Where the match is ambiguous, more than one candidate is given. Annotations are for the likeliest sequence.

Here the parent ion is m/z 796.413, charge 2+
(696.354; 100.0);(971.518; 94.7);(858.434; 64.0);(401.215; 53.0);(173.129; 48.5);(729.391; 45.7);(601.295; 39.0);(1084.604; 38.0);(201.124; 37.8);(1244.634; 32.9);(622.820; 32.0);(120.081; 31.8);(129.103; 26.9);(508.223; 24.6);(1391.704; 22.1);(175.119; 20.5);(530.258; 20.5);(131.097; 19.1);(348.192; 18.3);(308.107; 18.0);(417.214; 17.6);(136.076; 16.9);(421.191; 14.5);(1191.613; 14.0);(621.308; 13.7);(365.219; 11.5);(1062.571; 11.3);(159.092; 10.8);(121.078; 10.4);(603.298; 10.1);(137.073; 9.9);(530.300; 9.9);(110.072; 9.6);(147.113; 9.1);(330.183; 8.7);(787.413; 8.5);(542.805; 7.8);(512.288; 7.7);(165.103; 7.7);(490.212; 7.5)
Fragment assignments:
mz,ion
120.081,imm(F)
173.129,a2
175.119,y1
201.124,b2
308.107,FC(+57.02) internal
330.183,b3-H2O
348.192,b3
401.215,y3
421.191,IFC(+57.02) internal
490.212,b4-H2O
508.223,b4
530.258,y4
542.805,y9^2
601.295,y5
603.298,b5-H2O
621.308,b5
622.820,y10^2
696.354,y11^2
729.391,y6
787.413,prec-H2O^2
858.434,y7
971.518,y8
1062.571,b9
1084.604,y9
1191.613,b10
1244.634,y10
1391.704,y11
Sequences that fit:
1) SIFC(+57.02)IIEKAEPER - 0.99
PTMs: carbamidomethylation on C4
Elemental formula: C70H114N18O22S
Intensity explained: 83%
Protein: Co-chaperone protein p23-1 (P23-1, Q8L7U4)
Location: 74-86
Species: Arabidopsis thaliana
Neutral mass: 1590.811 Da

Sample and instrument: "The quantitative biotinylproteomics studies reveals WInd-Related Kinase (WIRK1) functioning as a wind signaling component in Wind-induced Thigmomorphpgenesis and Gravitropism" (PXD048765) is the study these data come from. Species: Arabidopsis thaliana. Experimental condition: material: aerial parts; treatment: wind 4 m/s for 5 min; genotype: MKK2-TurboID transgenic. The instrument was Orbitrap Fusion Lumos.